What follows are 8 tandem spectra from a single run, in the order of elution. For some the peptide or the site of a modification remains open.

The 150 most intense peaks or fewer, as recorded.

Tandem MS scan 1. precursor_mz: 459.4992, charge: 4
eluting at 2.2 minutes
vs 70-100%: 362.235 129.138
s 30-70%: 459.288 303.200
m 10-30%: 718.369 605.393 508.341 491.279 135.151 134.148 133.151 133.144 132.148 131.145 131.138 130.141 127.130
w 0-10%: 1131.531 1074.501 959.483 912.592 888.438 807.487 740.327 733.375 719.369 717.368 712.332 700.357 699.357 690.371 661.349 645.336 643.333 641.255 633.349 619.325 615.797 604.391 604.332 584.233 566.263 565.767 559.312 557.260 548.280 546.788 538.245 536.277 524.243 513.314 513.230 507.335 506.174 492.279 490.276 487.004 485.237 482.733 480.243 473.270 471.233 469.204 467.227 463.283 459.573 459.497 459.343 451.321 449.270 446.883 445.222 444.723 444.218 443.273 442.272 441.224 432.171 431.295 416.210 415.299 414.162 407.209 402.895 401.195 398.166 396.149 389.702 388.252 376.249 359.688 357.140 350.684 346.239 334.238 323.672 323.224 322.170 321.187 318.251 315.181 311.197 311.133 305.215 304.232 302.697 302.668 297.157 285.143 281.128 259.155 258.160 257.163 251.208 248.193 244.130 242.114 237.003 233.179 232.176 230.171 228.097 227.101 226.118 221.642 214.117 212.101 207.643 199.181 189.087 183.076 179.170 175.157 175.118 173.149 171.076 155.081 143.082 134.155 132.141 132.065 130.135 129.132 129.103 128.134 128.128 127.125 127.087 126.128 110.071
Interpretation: [TMTpro]-GEP[Oxidation]GGP[Oxidation]GADGVPGK[TMTpro]
Confidence: likely, 75%
Runners-up: another sequence or form [unlikely, 25%]
Assignments: 451.321 (y(1)) | 508.341 (y(2)) | 605.393 (y(3)) | 303.200 (y(3)^2+) | 559.312 (y(9)^2+) | 362.235 (b(1)) | 491.279 (b(2)) | 604.332 (b(3)) | 661.349 (b(4)) | 718.369 (b(5)) | 888.438 (b(7)) | 959.483 (b(8)) | 1074.501 (b(9)) | 1131.531 (b(10)) | 473.270 (b(2)-H2O) | 643.333 (b(4)-H2O) | 700.357 (b(5)-H2O) | 334.238 (a(1)) | 463.283 (a(2)) | 633.349 (a(4)) | 690.371 (a(5)) | 459.497 (precursor^4+) | 127.087 (internal PG-CO) | 143.082 (internal P[Oxidation]G-CO) | 155.081 (internal PG) | 171.076 (internal P[Oxidation]G) | 228.097 (internal P[Oxidation]GG) | 242.114 (internal P[Oxidation]GA) | 357.140 (internal EP[Oxidation]GG) | 398.166 (internal P[Oxidation]GGP[Oxidation]G) | 414.162 (internal P[Oxidation]GADG) | 469.204 (internal P[Oxidation]GGP[Oxidation]GA) | 513.230 (internal P[Oxidation]GADGV) | 305.215 (whole tag) | 126.128 (reporter) | 127.125 (reporter) | 127.130 (reporter) | 128.128 (reporter) | 128.134 (reporter) | 129.132 (reporter) | 129.138 (reporter) | 130.135 (reporter) | 130.141 (reporter) | 131.138 (reporter) | 131.145 (reporter) | 132.141 (reporter) | 132.148 (reporter) | 133.144 (reporter) | 133.151 (reporter) | 134.148 (reporter) | 134.155 (reporter) | 135.151 (reporter) | 492.279 (b(2) iso1) | 719.369 (b(5) iso1)

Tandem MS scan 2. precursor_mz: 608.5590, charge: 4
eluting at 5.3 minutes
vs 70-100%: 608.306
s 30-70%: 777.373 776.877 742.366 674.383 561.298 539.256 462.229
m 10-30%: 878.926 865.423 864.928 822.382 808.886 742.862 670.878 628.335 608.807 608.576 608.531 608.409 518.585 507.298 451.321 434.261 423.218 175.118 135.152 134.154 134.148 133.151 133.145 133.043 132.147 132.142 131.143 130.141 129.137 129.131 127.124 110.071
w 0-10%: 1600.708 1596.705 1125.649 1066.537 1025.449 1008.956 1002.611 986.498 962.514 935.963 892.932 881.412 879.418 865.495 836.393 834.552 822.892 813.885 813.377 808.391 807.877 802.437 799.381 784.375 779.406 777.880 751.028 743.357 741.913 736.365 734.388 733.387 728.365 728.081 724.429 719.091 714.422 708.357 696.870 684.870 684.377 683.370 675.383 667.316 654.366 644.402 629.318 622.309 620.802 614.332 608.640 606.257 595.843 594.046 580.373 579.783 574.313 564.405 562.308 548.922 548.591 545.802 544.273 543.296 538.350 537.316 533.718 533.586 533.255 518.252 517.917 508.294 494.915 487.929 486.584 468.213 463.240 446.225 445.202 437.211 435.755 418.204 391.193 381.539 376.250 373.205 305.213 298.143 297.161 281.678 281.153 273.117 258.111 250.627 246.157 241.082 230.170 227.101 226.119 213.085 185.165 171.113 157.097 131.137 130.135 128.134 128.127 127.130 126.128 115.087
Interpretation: [TMTpro]-EAC[Carbamidomethyl]AHLRDPEC[Carbamidomethyl]LLVATDR selected as M+1
Confidence: confident, 99%
Runners-up: none found
Assignments: 175.118 (y(1)) | 391.193 (y(3)) | 462.229 (y(4)) | 561.298 (y(5)) | 281.153 (y(5)^2+) | 674.383 (y(6)) | 779.406 (y(13)^2+) | 434.261 (b(1)) | 736.365 (b(4)) | 437.211 (b(5)^2+) | 986.498 (b(6)) | 381.539 (b(7)^3+) | 629.318 (b(8)^2+) | 742.366 (b(10)^2+) | 822.382 (b(11)^2+) | 548.591 (b(11)^3+) | 878.926 (b(12)^2+) | 273.117 (y(2)-NH3) | 445.202 (y(4)-NH3) | 544.273 (y(5)-NH3) | 620.802 (b(8)-NH3^2+) | 813.377 (b(11)-H2O^2+) | 608.306 (precursor^4+) | 110.071 (Imm-H) | 133.043 (Imm-C(cam)) | 305.213 (whole tag) | 126.128 (reporter) | 127.124 (reporter) | 127.130 (reporter) | 128.127 (reporter) | 128.134 (reporter) | 129.131 (reporter) | 129.137 (reporter) | 130.135 (reporter) | 130.141 (reporter) | 131.137 (reporter) | 131.143 (reporter) | 132.142 (reporter) | 132.147 (reporter) | 133.145 (reporter) | 133.151 (reporter) | 134.148 (reporter) | 134.154 (reporter) | 135.152 (reporter) | 548.922 (b(11)^3+ iso1) | 675.383 (y(6) iso1) | 742.862 (b(10)^2+ iso1) | 743.357 (b(10)^2+ iso2) | 813.885 (b(11)-H2O^2+ iso1)

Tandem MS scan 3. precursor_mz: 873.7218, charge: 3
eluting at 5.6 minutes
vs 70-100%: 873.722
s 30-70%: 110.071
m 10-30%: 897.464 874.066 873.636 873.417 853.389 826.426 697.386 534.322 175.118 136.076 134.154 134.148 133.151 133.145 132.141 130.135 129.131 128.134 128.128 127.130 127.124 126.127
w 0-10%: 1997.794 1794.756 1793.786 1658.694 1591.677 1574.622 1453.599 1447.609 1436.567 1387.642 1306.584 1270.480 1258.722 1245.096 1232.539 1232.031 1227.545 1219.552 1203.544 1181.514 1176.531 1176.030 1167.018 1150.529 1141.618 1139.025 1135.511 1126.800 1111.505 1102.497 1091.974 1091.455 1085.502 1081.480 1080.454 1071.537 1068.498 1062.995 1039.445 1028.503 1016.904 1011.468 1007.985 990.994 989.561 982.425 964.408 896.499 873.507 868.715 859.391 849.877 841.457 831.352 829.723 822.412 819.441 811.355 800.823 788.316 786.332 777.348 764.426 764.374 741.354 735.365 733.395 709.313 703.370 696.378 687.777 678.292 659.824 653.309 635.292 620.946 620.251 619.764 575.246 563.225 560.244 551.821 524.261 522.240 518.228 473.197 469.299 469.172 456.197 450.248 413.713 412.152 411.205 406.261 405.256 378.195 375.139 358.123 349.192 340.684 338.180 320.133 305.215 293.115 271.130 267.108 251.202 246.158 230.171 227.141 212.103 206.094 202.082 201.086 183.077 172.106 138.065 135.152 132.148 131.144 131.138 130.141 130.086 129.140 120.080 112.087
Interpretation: [TMTpro]-TQYEAMAS[Dehydrated]SNMHEAEEWYR
Confidence: possible, 40%
Runners-up: [TMTpro]-TQYEAMASS[Dehydrated]NMHEAEEWYR [possible, 40%]; [TMTpro]-TQYEAMASSNMHE[Dehydrated]AEEWYR [unlikely, 5%]; another sequence or form [unlikely, 15%]
The peaks do not settle the modification site.
Assignments for the first candidate: 175.118 (y(1)) | 338.180 (y(2)) | 524.261 (y(3)) | 653.309 (y(4)) | 853.389 (y(6)) | 982.425 (y(7)) | 560.244 (y(8)^2+) | 1591.677 (y(13)) | 406.261 (b(1)) | 534.322 (b(2)) | 697.386 (b(3)) | 826.426 (b(4)) | 897.464 (b(5)) | 1028.503 (b(6)) | 635.292 (y(4)-H2O) | 964.408 (y(7)-H2O) | 1574.622 (y(13)-NH3) | 1011.468 (b(6)-NH3) | 1039.445 (b(16)-H2O^2+) | 873.722 (precursor^3+) | 183.077 (internal EA-H2O) | 201.086 (internal EA) | 202.082 (internal SN) | 267.108 (internal HE) | 293.115 (internal YE) | 110.071 (Imm-H) | 112.087 (Imm-R-NH3) | 136.076 (Imm-Y) | 305.215 (whole tag) | 126.127 (reporter) | 127.124 (reporter) | 127.130 (reporter) | 128.128 (reporter) | 128.134 (reporter) | 129.131 (reporter) | 129.140 (reporter) | 130.135 (reporter) | 130.141 (reporter) | 131.138 (reporter) | 131.144 (reporter) | 132.141 (reporter) | 132.148 (reporter) | 133.145 (reporter) | 133.151 (reporter) | 134.148 (reporter) | 134.154 (reporter) | 135.152 (reporter)

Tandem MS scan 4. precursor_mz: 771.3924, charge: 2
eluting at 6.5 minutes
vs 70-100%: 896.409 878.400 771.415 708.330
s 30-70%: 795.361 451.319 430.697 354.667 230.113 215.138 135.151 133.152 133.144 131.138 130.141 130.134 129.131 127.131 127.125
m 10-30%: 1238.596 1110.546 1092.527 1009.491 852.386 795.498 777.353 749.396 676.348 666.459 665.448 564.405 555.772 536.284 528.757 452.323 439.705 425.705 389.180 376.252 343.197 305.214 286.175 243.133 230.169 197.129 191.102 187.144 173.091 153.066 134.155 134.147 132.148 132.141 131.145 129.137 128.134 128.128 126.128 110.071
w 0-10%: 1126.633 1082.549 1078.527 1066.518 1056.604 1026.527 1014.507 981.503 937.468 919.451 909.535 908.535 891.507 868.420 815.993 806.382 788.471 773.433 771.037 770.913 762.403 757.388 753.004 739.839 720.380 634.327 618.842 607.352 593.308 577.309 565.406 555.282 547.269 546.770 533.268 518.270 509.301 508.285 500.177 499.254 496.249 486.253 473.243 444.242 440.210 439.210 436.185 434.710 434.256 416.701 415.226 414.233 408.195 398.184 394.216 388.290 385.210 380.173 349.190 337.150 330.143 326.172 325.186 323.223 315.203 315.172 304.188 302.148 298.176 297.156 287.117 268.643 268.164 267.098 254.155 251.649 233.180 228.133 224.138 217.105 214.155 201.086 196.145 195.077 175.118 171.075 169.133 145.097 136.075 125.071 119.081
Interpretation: [TMTpro]-AC[Carbamidomethyl]GDSTLTQITA
Confidence: confident, 99%
Runners-up: none found
Assignments: 191.102 (y(2)) | 304.188 (y(3)) | 376.252 (b(1)) | 536.284 (b(2)) | 593.308 (b(3)) | 708.330 (b(4)) | 795.361 (b(5)) | 896.409 (b(6)) | 1009.491 (b(7)) | 1110.546 (b(8)) | 1238.596 (b(9)) | 173.091 (y(2)-H2O) | 286.175 (y(3)-H2O) | 414.233 (y(4)-H2O) | 415.226 (y(4)-NH3) | 518.270 (b(2)-H2O) | 777.353 (b(5)-H2O) | 878.400 (b(6)-H2O) | 1092.527 (b(8)-H2O) | 508.285 (a(2)) | 868.420 (a(6)) | 981.503 (a(7)) | 1082.549 (a(8)) | 325.186 (internal LTQ-H2O) | 343.197 (internal LTQ) | 444.242 (internal TLTQ) | 305.214 (whole tag) | 126.128 (reporter) | 127.125 (reporter) | 127.131 (reporter) | 128.128 (reporter) | 128.134 (reporter) | 129.131 (reporter) | 129.137 (reporter) | 130.134 (reporter) | 130.141 (reporter) | 131.138 (reporter) | 131.145 (reporter) | 132.141 (reporter) | 132.148 (reporter) | 133.144 (reporter) | 133.152 (reporter) | 134.147 (reporter) | 134.155 (reporter) | 135.151 (reporter)

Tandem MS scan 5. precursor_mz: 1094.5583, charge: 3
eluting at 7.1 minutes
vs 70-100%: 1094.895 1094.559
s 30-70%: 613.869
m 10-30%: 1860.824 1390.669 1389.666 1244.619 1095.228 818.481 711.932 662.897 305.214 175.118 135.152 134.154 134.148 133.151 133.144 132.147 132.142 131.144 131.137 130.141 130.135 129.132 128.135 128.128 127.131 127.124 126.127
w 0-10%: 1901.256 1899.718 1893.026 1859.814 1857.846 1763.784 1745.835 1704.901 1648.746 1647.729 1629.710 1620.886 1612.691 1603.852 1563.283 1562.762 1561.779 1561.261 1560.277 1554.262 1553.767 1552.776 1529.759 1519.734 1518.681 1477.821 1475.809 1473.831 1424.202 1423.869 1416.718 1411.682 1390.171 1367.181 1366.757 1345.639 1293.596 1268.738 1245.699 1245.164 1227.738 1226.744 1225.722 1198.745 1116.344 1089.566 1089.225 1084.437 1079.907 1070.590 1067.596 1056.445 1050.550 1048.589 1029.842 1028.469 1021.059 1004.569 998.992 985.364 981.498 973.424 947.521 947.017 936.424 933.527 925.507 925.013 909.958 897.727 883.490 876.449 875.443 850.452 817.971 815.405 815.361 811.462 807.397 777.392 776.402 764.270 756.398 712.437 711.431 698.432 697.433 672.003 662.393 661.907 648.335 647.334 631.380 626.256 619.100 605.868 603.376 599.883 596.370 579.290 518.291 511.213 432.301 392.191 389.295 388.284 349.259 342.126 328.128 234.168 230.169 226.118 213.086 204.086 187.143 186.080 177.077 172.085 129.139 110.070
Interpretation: [TMTpro]-PTQYK[TMTpro]PVPDEEPNSTDVEETLER
Confidence: confident, 99%
Runners-up: none found
Assignments: 175.118 (y(1)) | 518.291 (y(4)) | 647.334 (y(5)) | 875.443 (y(7)) | 1389.666 (y(12)) | 1518.681 (y(13)) | 1647.729 (y(14)) | 1859.814 (y(16)) | 1028.469 (y(18)^2+) | 1244.619 (y(19)^2+) | 631.380 (b(3)) | 1226.744 (b(5)) | 613.869 (b(5)^2+) | 662.393 (b(6)^2+) | 711.932 (b(7)^2+) | 817.971 (b(9)^2+) | 1893.026 (b(11)) | 947.017 (b(11)^2+) | 1629.710 (y(14)-H2O) | 815.361 (y(14)-H2O^2+) | 603.376 (a(3)) | 1198.745 (a(5)) | 1094.559 (precursor^3+) | 342.126 (internal PDE) | 305.214 (whole tag) | 126.127 (reporter) | 127.124 (reporter) | 127.131 (reporter) | 128.128 (reporter) | 128.135 (reporter) | 129.132 (reporter) | 129.139 (reporter) | 130.135 (reporter) | 130.141 (reporter) | 131.137 (reporter) | 131.144 (reporter) | 132.142 (reporter) | 132.147 (reporter) | 133.144 (reporter) | 133.151 (reporter) | 134.148 (reporter) | 134.154 (reporter) | 135.152 (reporter) | 648.335 (y(5) iso1) | 712.437 (b(7)^2+ iso1) | 876.449 (y(7) iso1) | 947.521 (b(11)^2+ iso1) | 1094.895 (precursor^3+ iso1) | 1095.228 (precursor^3+ iso2) | 1390.669 (y(12) iso1) | 1860.824 (y(16) iso1)

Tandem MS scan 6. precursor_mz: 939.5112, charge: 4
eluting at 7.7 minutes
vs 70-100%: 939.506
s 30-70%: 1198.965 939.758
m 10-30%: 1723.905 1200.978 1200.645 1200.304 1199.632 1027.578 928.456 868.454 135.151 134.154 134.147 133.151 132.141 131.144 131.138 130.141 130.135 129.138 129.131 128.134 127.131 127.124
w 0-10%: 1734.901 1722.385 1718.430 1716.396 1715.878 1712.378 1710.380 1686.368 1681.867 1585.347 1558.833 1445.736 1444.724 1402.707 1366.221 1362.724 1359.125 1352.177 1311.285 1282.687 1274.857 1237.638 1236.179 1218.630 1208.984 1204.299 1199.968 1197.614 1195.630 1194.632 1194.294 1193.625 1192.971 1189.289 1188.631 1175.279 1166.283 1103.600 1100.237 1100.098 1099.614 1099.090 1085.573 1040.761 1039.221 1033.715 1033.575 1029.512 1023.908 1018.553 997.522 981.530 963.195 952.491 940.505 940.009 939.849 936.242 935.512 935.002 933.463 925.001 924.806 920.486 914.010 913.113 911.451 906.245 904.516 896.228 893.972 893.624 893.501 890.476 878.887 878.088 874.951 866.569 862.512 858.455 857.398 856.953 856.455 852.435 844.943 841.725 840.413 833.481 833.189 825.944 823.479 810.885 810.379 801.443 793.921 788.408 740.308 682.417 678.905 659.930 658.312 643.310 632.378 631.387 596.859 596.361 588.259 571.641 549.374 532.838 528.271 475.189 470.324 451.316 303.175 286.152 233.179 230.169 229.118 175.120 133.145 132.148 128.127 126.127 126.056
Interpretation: [TMTpro]-K[TMTpro]EPTQAVVEEQVLDK[TMTpro]EEPLPEEQR plus a sodium ion in place of a proton (+21.982 Da), site not determined
Confidence: possible, 40%
Runners-up: another sequence or form [possible, 60%]
Assignments: 175.120 (y(1)) | 303.175 (y(2)) | 658.312 (y(5)) | 868.454 (y(7)) | 1558.833 (y(10)) | 532.838 (b(4)^2+) | 596.859 (b(5)^2+) | 632.378 (b(6)^2+) | 1099.090 (b(14)^2+) | 963.195 (b(17)^3+) | 1194.294 (b(23)^3+) | 286.152 (y(2)-NH3) | 1237.638 (y(18)-H2O^2+) | 1718.430 (b(22)-NH3^2+) | 935.002 (precursor-H2O^4+) | 939.506 (precursor^4+) | 126.127 (reporter) | 127.124 (reporter) | 127.131 (reporter) | 128.127 (reporter) | 128.134 (reporter) | 129.131 (reporter) | 129.138 (reporter) | 130.135 (reporter) | 130.141 (reporter) | 131.138 (reporter) | 131.144 (reporter) | 132.141 (reporter) | 132.148 (reporter) | 133.145 (reporter) | 133.151 (reporter) | 134.147 (reporter) | 134.154 (reporter) | 135.151 (reporter) | 939.758 (precursor^4+ iso1) | 940.009 (precursor^4+ iso2) | 1194.632 (b(23)^3+ iso1)

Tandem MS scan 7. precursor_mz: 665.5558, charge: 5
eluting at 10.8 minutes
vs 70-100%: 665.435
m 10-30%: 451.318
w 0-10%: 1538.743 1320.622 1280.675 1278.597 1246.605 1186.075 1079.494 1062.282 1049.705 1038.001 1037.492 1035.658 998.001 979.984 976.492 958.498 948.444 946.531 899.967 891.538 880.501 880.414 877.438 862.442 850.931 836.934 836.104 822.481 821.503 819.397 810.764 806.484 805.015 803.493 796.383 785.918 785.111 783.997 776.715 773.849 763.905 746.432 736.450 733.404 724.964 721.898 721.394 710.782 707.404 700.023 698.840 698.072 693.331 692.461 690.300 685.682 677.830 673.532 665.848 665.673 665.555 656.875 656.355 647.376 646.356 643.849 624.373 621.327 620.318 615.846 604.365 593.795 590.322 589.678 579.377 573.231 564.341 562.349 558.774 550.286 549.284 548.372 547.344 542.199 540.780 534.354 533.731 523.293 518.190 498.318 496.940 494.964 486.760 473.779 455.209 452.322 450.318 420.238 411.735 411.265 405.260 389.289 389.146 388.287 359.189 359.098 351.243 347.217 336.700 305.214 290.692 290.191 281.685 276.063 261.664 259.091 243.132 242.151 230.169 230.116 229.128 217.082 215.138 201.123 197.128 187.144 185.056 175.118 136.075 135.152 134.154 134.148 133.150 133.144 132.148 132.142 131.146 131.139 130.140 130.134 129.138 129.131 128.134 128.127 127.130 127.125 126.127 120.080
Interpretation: [TMTpro]-DEAPYK[TMTpro]EEEVC[Carbamidomethyl]DTLTIELQK[TMTpro] selected as M+1
Confidence: confident, 99%
Runners-up: none found
Assignments: 451.318 (y(1)) | 579.377 (y(2)) | 290.191 (y(2)^2+) | 692.461 (y(3)) | 821.503 (y(4)) | 420.238 (b(1)) | 549.284 (b(2)) | 620.318 (b(3)) | 656.875 (b(6)^2+) | 721.394 (b(7)^2+) | 785.918 (b(8)^2+) | 899.967 (b(10)^2+) | 979.984 (b(11)^2+) | 1037.492 (b(12)^2+) | 562.349 (y(2)-NH3) | 803.493 (y(4)-H2O) | 1079.494 (b(13)-NH3^2+) | 1186.075 (b(15)-H2O^2+) | 389.146 (internal EVC[Carbamidomethyl]) | 518.190 (internal EEVC[Carbamidomethyl]) | 136.075 (Imm-Y) | 305.214 (whole tag) | 126.127 (reporter) | 127.125 (reporter) | 127.130 (reporter) | 128.127 (reporter) | 128.134 (reporter) | 129.131 (reporter) | 129.138 (reporter) | 130.134 (reporter) | 130.140 (reporter) | 131.139 (reporter) | 131.146 (reporter) | 132.142 (reporter) | 132.148 (reporter) | 133.144 (reporter) | 133.150 (reporter) | 134.148 (reporter) | 134.154 (reporter) | 135.152 (reporter) | 290.692 (y(2)^2+ iso1) | 452.322 (y(1) iso1) | 550.286 (b(2) iso1) | 621.327 (b(3) iso1) | 721.898 (b(7)^2+ iso1) | 1038.001 (b(12)^2+ iso1)

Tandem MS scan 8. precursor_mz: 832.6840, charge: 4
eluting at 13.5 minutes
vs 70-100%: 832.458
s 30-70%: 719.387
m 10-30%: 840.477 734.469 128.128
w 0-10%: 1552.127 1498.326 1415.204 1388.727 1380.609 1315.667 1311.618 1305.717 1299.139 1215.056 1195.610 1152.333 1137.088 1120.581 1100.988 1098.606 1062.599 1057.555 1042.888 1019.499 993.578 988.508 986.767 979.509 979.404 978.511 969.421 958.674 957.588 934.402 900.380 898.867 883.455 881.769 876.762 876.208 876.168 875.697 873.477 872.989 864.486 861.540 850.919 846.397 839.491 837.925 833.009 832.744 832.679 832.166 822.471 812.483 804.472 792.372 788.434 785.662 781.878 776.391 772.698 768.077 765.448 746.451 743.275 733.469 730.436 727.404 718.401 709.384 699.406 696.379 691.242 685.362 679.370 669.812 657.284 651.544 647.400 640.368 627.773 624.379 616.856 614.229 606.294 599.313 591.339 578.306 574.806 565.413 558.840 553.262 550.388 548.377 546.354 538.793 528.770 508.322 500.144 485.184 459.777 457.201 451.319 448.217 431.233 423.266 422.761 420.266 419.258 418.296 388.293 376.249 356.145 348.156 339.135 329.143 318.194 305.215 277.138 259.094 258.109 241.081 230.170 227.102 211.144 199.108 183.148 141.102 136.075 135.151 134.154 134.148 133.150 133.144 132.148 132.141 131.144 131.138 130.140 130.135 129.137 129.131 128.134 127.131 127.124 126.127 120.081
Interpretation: [TMTpro]-STFSLPEEEEEPEPLVFAEQPSVK[TMTpro] selected as M+1
Confidence: probable, 90%
Runners-up: none found
Assignments: 451.319 (y(1)) | 550.388 (y(2)) | 734.469 (y(4)) | 1062.599 (y(7)) | 872.989 (y(13)^2+) | 640.368 (b(3)) | 727.404 (b(4)) | 840.477 (b(5)) | 1195.610 (b(8)) | 422.761 (y(5)-H2O^2+) | 864.486 (y(13)-NH3^2+) | 1057.555 (y(16)-H2O^2+) | 709.384 (b(4)-H2O) | 822.471 (b(5)-H2O) | 812.483 (a(5)) | 120.081 (Imm-F) | 305.215 (whole tag) | 126.127 (reporter) | 127.124 (reporter) | 127.131 (reporter) | 128.128 (reporter) | 128.134 (reporter) | 129.131 (reporter) | 129.137 (reporter) | 130.135 (reporter) | 130.140 (reporter) | 131.138 (reporter) | 131.144 (reporter) | 132.141 (reporter) | 132.148 (reporter) | 133.144 (reporter) | 133.150 (reporter) | 134.148 (reporter) | 134.154 (reporter) | 135.151 (reporter) | 423.266 (y(5)-H2O^2+ iso1)

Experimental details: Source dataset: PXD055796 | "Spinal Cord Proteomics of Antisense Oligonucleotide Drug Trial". The sample was obtained from Homo sapiens. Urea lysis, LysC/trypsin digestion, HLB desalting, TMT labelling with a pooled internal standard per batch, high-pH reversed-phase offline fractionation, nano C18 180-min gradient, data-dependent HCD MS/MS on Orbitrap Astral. The sample: run type: fraction series; material: spinal cord tissue; extract: high-pH reversed-phase peptide fraction; fraction: 56. Proteins were proteolysed with trypsin. Recorded with HCD fragmentation (instrument: Orbitrap Astral).